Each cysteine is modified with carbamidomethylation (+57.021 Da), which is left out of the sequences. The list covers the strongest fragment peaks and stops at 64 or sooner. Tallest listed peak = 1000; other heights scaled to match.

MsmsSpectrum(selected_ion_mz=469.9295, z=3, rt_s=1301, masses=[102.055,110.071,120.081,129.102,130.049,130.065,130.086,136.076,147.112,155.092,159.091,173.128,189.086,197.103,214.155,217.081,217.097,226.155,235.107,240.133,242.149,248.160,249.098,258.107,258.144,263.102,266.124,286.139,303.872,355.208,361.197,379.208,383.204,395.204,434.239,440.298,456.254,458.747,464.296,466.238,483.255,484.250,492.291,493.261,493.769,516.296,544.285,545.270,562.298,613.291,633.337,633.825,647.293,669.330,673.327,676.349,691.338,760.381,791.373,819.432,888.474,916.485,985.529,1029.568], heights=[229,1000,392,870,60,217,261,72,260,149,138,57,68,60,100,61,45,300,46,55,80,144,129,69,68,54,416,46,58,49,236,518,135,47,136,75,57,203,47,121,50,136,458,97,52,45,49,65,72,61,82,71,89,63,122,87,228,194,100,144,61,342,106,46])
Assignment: HQILPKEQWTK, 99%
Molecular formula: C65H102N18O17; Monoisotopic mass: 1406.7670 Da; Precursor error: -0.3 ppm; Matched intensity: 69%; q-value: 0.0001
Fragment annotation:
- 102.055: immonium E
- 110.071: immonium H
- 129.102: y1-H2O
- 130.086: y1-NH3
- 147.112: y1
- 159.091: immonium W
- 214.155: internal QI-CO
- 226.155: internal PK
- 240.133: internal KE-H2O
- 242.149: internal QI
- 248.160: y2
- 249.098: b2-NH3
- 258.107: internal EQ
- 258.144: internal KE
- 266.124: b2
- 361.197: b3-H2O
- 379.208: b3
- 434.239: y3
- 458.747: y7^2
- 464.296: a4
- 483.255: internal PKEQ
- 492.291: b4
- 544.285: y4-H2O
- 545.270: y4-NH3
- 562.298: y4
- 669.330: internal PKEQW
- 673.327: y5-H2O
- 691.338: y5
- 819.432: y6
- 916.485: y7
- 1029.568: y8

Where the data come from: Material from Homo sapiens was analysed. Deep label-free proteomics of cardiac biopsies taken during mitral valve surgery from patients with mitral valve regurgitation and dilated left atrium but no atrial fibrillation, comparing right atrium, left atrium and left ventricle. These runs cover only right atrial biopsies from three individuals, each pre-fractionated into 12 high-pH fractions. Sample details: material: right atrium biopsy; clinical group: mitral valve regurgitation; fraction: 3. Digestion of the proteins employed trypsin. For these measurements the instrument was Q Exactive and fragmentation was done by HCD.